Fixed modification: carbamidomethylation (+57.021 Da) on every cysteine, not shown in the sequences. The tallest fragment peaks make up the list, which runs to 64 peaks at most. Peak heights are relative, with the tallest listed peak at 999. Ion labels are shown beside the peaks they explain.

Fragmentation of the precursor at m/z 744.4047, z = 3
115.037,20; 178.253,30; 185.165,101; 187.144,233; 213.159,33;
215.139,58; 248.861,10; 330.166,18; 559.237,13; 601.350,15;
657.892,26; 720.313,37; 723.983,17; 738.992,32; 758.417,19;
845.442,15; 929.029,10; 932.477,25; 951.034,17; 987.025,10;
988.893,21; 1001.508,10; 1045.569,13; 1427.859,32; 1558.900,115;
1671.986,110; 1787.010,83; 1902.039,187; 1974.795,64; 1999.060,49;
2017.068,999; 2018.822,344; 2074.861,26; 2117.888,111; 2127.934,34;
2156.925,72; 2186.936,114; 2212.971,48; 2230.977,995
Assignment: unidentified

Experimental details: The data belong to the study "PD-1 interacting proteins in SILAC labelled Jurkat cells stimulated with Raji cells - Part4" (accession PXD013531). Material from Homo sapiens was analysed. Jurkat-PD-1-OST cells mixed with SILAC heavy (Lys8/Arg10) Raji cells plus SEE, lysed in n-dodecyl-β-maltoside, Strep-Tactin affinity purification, trypsin digestion; Orbitrap Fusion Lumos HCD data-dependent acquisition. Conditions of this sample: strain: Jurkat T cells with heavy-labelled Raji B cells; material: PD-1-OST affinity-purified complexes from cell lysate; extract: Strep-Tactin affinity purification. The digestion used trypsin. Source instrument: Orbitrap Fusion Lumos. Fragment peaks have been charge-reduced to 1+ wherever their charge could be determined.